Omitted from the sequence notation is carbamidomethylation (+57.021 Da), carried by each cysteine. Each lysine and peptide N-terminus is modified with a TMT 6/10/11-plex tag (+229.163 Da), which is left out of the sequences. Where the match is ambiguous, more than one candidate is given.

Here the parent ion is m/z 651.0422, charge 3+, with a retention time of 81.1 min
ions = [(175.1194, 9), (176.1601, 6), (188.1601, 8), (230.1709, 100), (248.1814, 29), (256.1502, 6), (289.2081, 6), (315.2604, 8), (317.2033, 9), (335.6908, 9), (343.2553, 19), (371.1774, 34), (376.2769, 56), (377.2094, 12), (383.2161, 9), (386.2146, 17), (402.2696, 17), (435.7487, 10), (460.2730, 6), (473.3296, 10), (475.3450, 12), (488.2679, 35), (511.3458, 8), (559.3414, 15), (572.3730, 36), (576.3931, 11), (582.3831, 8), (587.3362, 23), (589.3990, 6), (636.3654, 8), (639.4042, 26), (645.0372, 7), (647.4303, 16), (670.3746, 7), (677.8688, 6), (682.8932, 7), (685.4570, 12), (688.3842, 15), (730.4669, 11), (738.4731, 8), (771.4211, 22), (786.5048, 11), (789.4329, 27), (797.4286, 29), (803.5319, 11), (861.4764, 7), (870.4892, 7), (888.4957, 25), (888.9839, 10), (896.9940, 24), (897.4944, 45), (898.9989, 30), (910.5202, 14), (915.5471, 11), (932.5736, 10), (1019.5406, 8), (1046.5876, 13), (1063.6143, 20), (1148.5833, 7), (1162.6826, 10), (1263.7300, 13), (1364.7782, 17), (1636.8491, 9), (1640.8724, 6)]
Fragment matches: 376.2769 is y1 +K | 589.3990 is y3 +GR | 803.5319 is y5 +TI | 402.2696 is y5 2+ | 932.5736 is y6 +E | 1063.6143 is y7 +M | 1162.6826 is y8 +V | 1263.7300 is y9 +T | 1364.7782 is y10 +T | 682.8932 is y10 2+ | 317.2033 is b1 +S | 488.2679 is b3 +GN | 587.3362 is b4 +V | 688.3842 is b5 +T | 789.4329 is b6 +T | 888.4957 is b7 +V | 1019.5406 is b8 +M | 1148.5833 is b9 +E | 572.3730 is y3-NH3 | 685.4570 is y4-NH3 | 786.5048 is y5-NH3 | 915.5471 is y6-NH3 | 1046.5876 is y7-NH3 | 670.3746 is b5-H2O | 771.4211 is b6-H2O | 870.4892 is b7-H2O | 289.2081 is a1 | 460.2730 is a3 | 559.3414 is a4 | 645.0372 is prec-H2O 3+ | 230.1709 is tag ion
Suggested sequence: SGNVTTVMETIGRK
Confidence: secure
PTMs: only the fixed ones
Calculated mass: 1950.0974 Da
Precursor mass error: +3.8 ppm
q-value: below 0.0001
Protein: Complex I assembly factor ACAD9, mitochondrial (Acad9, Q8JZN5)
Neutral mass: 1950.105 Da
Order not shown by the fragments: G2-N3, T10-I11, G12-R13

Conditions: Sample species: Mus musculus. Experimental condition: material: spinal cord, Triton X-100 insoluble fraction; extract: 0.5% Triton X-100 insoluble fraction. Digestion enzyme: trypsin. These spectra were measured on Orbitrap Fusion Lumos.